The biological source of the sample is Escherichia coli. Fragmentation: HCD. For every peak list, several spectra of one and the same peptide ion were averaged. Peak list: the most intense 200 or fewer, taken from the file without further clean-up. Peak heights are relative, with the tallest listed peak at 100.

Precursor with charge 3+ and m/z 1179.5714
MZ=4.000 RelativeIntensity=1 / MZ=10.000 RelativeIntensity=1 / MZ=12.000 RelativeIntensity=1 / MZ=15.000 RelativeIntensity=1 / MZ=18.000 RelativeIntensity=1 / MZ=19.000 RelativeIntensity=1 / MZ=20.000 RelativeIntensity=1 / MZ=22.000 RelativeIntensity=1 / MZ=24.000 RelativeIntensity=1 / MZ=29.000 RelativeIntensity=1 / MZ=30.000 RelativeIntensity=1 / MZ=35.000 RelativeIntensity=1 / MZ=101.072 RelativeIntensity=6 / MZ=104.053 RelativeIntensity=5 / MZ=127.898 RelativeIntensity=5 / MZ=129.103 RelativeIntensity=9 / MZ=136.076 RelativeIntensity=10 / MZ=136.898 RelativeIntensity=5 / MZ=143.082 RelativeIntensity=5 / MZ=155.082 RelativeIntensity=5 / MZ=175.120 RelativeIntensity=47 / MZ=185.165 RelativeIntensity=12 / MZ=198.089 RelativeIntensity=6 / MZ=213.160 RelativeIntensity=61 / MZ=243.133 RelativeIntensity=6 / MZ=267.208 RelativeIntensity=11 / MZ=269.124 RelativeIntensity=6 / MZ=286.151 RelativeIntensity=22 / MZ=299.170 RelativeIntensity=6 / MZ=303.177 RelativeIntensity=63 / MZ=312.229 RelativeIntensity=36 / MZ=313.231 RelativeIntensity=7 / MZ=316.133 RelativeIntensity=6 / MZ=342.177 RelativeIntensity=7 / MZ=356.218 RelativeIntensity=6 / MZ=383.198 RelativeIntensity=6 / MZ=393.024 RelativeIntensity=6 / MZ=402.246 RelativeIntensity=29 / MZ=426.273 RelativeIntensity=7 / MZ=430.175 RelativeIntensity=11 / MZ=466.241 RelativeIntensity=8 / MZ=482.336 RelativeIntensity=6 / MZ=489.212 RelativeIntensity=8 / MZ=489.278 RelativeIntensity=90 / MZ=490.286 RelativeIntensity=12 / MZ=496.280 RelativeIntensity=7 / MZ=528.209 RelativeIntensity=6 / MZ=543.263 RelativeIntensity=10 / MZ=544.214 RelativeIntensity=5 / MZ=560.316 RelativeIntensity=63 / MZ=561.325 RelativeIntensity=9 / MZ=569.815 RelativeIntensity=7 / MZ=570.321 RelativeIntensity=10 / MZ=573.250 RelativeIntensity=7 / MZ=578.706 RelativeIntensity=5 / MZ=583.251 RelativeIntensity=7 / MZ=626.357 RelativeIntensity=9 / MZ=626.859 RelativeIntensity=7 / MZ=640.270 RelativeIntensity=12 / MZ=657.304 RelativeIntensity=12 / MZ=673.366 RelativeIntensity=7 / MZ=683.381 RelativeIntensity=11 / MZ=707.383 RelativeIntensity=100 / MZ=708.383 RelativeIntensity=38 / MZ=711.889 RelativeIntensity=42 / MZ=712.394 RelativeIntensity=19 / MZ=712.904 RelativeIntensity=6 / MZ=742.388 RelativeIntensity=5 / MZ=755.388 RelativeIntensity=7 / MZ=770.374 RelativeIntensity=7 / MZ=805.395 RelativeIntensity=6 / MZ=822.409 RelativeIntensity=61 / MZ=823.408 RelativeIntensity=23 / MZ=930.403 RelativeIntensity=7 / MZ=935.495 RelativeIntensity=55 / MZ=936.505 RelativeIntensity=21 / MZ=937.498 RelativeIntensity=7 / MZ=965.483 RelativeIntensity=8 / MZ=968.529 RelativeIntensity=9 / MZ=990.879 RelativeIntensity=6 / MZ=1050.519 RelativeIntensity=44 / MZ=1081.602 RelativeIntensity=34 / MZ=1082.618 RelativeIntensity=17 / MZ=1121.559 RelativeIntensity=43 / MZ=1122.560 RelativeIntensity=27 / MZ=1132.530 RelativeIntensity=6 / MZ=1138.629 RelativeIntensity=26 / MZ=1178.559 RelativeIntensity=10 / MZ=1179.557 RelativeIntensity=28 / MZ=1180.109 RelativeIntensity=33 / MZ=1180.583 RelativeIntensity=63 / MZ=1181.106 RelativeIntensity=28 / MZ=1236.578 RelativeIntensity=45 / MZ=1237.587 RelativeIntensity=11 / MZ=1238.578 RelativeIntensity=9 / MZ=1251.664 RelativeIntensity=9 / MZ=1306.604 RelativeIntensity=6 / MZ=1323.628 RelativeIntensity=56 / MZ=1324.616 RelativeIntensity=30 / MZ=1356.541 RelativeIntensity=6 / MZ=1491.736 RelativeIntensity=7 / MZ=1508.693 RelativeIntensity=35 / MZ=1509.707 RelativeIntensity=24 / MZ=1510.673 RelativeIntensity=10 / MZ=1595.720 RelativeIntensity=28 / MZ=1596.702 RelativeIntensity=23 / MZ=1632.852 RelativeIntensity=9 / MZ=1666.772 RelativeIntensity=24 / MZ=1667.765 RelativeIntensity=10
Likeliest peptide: LVVLGGPAM[Oxidation]N[Deamidated]IGLGGGAASSMASGQSDADLDFASVQR
Estimated probability: 55%
Other possibilities: LVVLGGPAMN[Deamidated]IGLGGGAASSM[Oxidation]ASGQSDADLDFASVQR 40%
The peaks do not settle the modification site.
Taxon: Escherichia coli
Annotation (first sequence):
- immonium Q, 101.072
- immonium M, 104.053
- internal AA, 143.082
- internal GP, 155.082
- y1, 175.120
- a2, 185.165
- b2, 213.160
- y2-NH3, 286.151
- y2, 303.177
- b3, 312.229
- b3 isotope, 313.231
- internal PAM[Oxidation], 316.133
- y3, 402.246
- b5, 482.336
- y4, 489.278
- y4 isotope, 490.286
- y5, 560.316
- y5 isotope, 561.325
- y6, 707.383
- y6 isotope, 708.383
- y7-NH3, 805.395
- y7, 822.409
- y7 isotope, 823.408
- y8, 935.495
- y8 isotope, 936.505
- y8 2nd isotope, 937.498
- y9, 1050.519
- y10, 1121.559
- y10 isotope, 1122.560
- precursor+++, 1179.557
- y11, 1236.578
- y11 isotope, 1237.587
- y11 2nd isotope, 1238.578
- y12-NH3, 1306.604
- y12, 1323.628
- y12 isotope, 1324.616
- y14, 1508.693
- y14 isotope, 1509.707
- y15, 1595.720
- y15 isotope, 1596.702
- y16, 1666.772
- y16 isotope, 1667.765